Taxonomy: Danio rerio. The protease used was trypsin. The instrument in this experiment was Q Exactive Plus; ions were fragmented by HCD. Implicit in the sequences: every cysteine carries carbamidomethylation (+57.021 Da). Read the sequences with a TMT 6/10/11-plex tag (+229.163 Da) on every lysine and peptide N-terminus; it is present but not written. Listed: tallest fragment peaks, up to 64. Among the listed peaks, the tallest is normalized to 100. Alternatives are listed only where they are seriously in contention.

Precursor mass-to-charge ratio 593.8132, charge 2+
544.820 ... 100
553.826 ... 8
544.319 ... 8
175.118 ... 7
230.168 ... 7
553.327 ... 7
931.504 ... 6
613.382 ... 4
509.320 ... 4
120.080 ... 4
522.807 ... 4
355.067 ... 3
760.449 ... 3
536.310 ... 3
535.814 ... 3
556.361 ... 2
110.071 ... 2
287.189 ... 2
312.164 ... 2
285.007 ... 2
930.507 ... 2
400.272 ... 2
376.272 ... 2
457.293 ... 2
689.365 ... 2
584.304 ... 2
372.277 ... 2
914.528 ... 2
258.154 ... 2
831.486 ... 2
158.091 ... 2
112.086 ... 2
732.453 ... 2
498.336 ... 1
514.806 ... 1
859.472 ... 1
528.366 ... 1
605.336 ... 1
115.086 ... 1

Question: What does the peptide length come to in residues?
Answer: A total of 9 residues.

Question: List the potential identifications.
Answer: {"GIGVGFAT(ph)R": 0.99}

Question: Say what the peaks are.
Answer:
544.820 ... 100 precursor-H3PO4++
553.826 ... 8 ?
544.319 ... 8 ?
175.118 ... 7 y1
230.168 ... 7 tag ion
553.327 ... 7 ?
931.504 ... 6 ?
613.382 ... 4 b5
509.320 ... 4 ?
120.080 ... 4 imm(F)
522.807 ... 4 ?
355.067 ... 3 ?
760.449 ... 3 b6
536.310 ... 3 ?
535.814 ... 3 ?
556.361 ... 2 b4
110.071 ... 2 ?
287.189 ... 2 b1
312.164 ... 2 ?
285.007 ... 2 ?
930.507 ... 2 ?
400.272 ... 2 b2
376.272 ... 2 ?
457.293 ... 2 b3
689.365 ... 2 y7-H3PO4
584.304 ... 2 ?
372.277 ... 2 a2
914.528 ... 2 b8-H3PO4
258.154 ... 2 y2-H3PO4
831.486 ... 2 b7
158.091 ... 2 y1-NH3
112.086 ... 2 imm(R-NH3)
732.453 ... 2 a6
498.336 ... 1 ?
514.806 ... 1 ?
859.472 ... 1 ?
528.366 ... 1 a4
605.336 ... 1 ?
115.086 ... 1 ?

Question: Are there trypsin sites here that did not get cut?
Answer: None were missed.

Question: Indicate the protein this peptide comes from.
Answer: Fatty acid-binding protein 3, muscle and heart (fabp3, Q8UVG7), residues 23 to 31.